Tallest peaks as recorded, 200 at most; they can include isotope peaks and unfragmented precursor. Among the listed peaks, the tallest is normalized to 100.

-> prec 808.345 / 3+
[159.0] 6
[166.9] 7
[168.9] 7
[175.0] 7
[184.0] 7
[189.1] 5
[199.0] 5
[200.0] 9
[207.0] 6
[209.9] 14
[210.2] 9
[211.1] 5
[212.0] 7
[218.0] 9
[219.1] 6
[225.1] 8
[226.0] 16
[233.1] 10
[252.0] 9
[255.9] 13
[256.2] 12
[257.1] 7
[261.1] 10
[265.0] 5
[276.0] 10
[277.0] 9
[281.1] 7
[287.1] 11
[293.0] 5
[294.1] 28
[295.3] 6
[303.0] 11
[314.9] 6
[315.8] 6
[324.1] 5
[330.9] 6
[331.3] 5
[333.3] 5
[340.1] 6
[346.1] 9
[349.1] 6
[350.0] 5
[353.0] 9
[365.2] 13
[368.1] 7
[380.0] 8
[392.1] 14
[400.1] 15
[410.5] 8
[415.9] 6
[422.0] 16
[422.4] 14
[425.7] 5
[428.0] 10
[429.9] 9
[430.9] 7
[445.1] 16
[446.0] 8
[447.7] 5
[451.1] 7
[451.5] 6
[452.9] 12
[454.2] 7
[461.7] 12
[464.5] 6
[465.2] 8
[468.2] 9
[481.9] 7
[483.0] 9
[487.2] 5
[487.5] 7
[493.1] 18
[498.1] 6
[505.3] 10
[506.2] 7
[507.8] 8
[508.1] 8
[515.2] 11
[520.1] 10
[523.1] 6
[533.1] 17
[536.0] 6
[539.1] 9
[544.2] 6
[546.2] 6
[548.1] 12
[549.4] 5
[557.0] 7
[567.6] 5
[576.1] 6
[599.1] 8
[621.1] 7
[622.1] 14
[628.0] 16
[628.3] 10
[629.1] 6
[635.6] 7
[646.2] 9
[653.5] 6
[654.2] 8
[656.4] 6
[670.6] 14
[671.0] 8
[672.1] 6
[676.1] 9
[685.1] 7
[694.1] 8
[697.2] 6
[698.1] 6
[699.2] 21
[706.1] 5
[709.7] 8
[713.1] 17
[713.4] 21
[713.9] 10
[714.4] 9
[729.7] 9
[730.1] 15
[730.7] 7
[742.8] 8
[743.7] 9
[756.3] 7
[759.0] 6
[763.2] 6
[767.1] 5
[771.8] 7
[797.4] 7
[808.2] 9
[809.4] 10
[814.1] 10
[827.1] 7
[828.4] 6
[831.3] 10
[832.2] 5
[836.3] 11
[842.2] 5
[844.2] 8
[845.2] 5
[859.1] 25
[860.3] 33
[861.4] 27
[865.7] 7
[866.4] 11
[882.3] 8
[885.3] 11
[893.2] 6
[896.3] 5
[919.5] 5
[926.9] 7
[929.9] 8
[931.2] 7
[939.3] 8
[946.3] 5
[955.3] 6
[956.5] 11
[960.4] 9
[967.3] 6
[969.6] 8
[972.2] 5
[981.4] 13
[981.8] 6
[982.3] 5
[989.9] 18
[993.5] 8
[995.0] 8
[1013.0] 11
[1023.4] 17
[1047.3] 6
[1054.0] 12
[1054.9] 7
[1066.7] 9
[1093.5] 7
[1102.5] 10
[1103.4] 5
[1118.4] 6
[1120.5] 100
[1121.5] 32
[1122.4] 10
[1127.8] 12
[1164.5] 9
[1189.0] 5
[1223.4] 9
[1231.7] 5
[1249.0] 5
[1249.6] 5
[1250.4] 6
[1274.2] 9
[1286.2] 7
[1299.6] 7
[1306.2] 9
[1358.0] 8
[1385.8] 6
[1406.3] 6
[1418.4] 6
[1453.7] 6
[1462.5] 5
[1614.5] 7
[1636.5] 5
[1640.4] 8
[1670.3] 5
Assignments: y2 (294.1); y3 (365.2); y4 (422.0); y5 (493.1); y6 (656.4); y7 (713.4); y8 (860.3); y9 (1023.4); y10 (1120.5); y11 (1249.6); y12++ (694.1); y17++ (989.9); y18++ (1054.0); b4 (445.1); b6 (676.1); b7 (836.3); y2-H2O (276.0); b2-H2O (184.0); b4-NH3 (428.0); y10 isotope (1121.5)
Putative peptide: (carb)-GTDKC(cam)AC(cam)SNHEPYFGYAGAFK, 85%
PTMs: carbamylation on the N-terminus, carbamidomethylation on C5 and carbamidomethylation on C7
Bonds covered: 15 of 20
Order taken from the database: G1-D3, C5-A6, S8-N9, F20-K21

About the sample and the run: Proteins were subjected to digestion with trypsin. Acquired with HCD fragmentation. Fragment m/z values are accurate only to about 0.5.